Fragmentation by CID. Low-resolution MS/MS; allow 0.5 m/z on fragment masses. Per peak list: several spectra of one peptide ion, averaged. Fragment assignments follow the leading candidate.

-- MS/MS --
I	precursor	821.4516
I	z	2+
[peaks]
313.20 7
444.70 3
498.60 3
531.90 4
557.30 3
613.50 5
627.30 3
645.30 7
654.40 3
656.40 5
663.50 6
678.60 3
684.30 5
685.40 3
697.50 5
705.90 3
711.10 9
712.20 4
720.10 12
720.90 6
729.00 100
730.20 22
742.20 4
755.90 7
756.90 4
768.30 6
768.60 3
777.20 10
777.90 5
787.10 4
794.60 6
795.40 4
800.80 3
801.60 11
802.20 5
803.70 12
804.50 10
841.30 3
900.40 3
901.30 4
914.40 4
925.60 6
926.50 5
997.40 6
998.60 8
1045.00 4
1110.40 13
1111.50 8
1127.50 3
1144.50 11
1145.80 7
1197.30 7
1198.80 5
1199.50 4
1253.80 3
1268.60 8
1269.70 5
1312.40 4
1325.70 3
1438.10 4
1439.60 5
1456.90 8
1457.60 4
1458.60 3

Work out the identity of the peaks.
- y7, 645.30
- y9, 801.60
- y10, 900.40
- y12, 1144.50
- y15++, 729.00
- b7, 742.20
- b8, 841.30
- b10, 997.40
- b11, 1110.40
- b13, 1268.60
- b14, 1325.70
- b16++, 777.20
- y7-H2O, 627.30
- y12-NH3, 1127.50
- y15-NH3, 1439.60
- b15++ or y15-H2O++, 720.10
- b11 13C, 1111.50
- b13 13C, 1269.70

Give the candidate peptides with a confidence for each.
GQPSKPFVGVLSAGINA (near certain)

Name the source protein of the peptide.
Maltose/maltodextrin-binding periplasmic protein (malE, P0AEX9), residues 278 to 294.

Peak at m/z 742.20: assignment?
Peak at m/z 742.20, assigned b7: the first 7 residues (GQPSKPF), charge 1+.